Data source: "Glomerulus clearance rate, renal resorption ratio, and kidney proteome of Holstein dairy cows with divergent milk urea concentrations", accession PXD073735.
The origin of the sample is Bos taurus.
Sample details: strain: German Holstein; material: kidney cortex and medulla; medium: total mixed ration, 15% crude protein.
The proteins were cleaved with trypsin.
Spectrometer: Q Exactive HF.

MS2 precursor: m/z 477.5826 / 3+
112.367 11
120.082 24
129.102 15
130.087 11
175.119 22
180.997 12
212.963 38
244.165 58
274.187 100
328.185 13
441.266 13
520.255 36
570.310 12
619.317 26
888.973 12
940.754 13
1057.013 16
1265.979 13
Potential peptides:
#1 VDILENQVMDVR (0.70)
#2 VDLLENQVMDVR (0.30)
Precursor neutral mass: 1429.726 Da
Identified fragments, taking the likeliest candidate:
175.12 y1
274.19 y2
328.19 b3
441.27 b4
520.26 y4
570.31 b5
619.32 y5